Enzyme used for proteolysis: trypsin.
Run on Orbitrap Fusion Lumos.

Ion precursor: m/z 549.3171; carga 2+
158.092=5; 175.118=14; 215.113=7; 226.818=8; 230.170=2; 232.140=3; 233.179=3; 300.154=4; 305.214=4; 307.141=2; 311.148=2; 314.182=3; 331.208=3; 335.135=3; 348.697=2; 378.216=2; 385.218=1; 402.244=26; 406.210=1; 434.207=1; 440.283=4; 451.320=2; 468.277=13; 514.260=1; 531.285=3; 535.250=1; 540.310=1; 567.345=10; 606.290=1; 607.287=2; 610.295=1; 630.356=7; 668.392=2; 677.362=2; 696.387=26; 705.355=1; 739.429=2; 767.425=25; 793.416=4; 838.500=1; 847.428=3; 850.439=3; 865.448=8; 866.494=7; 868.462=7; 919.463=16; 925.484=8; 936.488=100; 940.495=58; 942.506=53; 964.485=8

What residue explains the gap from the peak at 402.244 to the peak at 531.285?
The observed gap, 129.041, agrees with the residue mass of glutamate (E), 129.043.

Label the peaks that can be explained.
y1 +R 175.12
y2 +G 232.14
y3 +V 331.21
y4 +A 402.24
y5 +E 531.29
y6 +V 630.36
b1 +[+304.2071]-Y 468.28
b2 +V 567.35
b3 +E 696.39
b4 +A 767.43
b5 +V 866.49
y1-NH3 158.09
y2-NH3 215.11
y3-NH3 314.18
y4-NH3 385.22
y5-NH3 514.26
a1 440.28
a3 668.39
a4 739.43
a5 838.50
prec-H2O(2+) 540.31
int. VEA 300.15
whole tag 305.21

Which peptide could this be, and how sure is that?
[+304.2071]-YVEAVGR, secure, 99%

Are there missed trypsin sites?
It has none.

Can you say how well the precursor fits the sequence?
The computed m/z is 549.3174; the error is therefore -0.5 ppm.